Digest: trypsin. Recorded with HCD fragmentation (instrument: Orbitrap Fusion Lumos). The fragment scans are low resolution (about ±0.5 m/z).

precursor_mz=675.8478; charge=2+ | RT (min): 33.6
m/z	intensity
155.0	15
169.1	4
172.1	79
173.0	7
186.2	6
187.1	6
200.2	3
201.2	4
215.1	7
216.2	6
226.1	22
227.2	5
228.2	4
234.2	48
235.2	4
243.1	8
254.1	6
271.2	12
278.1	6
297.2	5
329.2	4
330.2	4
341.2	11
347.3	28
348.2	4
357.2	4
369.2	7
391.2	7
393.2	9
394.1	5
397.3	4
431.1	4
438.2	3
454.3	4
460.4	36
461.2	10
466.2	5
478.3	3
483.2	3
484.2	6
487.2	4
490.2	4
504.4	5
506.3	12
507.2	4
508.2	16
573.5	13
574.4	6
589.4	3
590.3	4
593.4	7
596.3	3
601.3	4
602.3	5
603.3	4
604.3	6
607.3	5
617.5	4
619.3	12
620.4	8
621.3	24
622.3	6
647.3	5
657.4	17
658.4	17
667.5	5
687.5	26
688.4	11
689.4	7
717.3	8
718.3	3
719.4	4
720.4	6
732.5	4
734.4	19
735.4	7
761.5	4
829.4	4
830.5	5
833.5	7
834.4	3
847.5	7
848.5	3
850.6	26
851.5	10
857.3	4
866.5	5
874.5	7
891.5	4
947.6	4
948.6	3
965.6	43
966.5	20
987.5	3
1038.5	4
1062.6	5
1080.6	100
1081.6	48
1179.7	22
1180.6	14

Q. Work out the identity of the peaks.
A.
234.2  y2
347.3  y3
460.4  y4
573.5  y5
687.5  y6
850.6  y7
965.6  y8
1080.6  y9
1179.7  y10
172.1  b2
271.2  b3
891.5  b8
329.2  y3-18
833.5  y7-17
947.6  y8-18
1062.6  y9-18
155.0  b2-17
254.1  b3-17
369.2  b4-17
483.2  b5-18
484.2  b5-17
874.5  b8-17
987.5  b9-17
243.1  a3
461.2  y4 13C
574.4  y5 13C
688.4  y6 13C
834.4  y7-17 13C
851.5  y7 13C
966.5  y8 13C
1081.6  y9 13C
1180.6  y10 13C

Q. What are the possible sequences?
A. GNVDDYNILISK
Assignment confidence: 99%
Other possibilities: none in contention

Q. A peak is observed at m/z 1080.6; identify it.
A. m/z: 1080.6 | Ion: y9 | Description: the last 9 residues (DDYNILISK), charge 1+